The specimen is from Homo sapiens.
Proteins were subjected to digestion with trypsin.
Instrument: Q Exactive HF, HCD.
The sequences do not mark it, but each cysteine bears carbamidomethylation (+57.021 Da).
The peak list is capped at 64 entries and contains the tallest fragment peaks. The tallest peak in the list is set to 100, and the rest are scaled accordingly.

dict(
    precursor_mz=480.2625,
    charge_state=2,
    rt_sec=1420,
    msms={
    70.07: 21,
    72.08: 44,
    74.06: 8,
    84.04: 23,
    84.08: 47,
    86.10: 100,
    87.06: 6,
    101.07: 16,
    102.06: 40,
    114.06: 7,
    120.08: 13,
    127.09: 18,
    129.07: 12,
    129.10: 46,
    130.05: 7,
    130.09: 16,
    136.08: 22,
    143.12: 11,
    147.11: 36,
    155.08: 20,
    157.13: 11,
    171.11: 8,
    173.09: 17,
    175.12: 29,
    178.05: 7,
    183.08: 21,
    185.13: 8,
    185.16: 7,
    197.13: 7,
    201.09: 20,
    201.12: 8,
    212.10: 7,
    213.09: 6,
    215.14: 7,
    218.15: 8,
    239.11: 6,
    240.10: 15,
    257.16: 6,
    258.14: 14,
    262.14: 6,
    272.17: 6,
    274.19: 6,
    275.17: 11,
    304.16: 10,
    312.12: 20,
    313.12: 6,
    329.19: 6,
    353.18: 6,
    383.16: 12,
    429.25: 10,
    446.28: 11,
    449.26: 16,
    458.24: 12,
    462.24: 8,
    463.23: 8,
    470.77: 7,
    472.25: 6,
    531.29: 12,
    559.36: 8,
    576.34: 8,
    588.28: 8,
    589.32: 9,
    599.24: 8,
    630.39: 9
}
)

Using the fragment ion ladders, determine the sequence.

The neutral mass of the precursor (m/z 480.2625, 2+) is 958.510 Da.

y ions in order from the C-terminus, measured from water plus a proton (19.018):
y1 147.11: +128.09 = K
y2 275.17: +128.06 = Q
y3 446.28: +171.11 = K(+43.01)
y4 559.36: +113.08 = L/I
y5 630.39: +71.03 = A
Last y -> MH+ (whole peptide): 329.13 = a gap, not read here

From these steps alone: (329.13 Da)ALK(+43.01)QK. Mass does not tell L from I, so L stands for either.

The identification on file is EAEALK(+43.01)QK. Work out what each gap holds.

EAE weighs 329.122, for the gap of 329.13.
Peptide mass: 958.508 Da (calculated).

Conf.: probable
Peak identities: Imm-L/I (86.10), Imm-K-NH3 (84.08), y1-H2O (129.10), a1 (102.06), y1 (147.11), Imm-E-H2O (84.04), b2-H2O (183.08), b3-H2O (312.12), b2 (201.09), a2 (173.09), y1-NH3 (130.09), Imm-Q (101.07), y2-NH3 (258.14), b4-H2O (383.16), y3 (446.28), y2 (275.17), y3-NH3 (429.25), y5 (630.39), y4 (559.36), y2-H2O (257.16)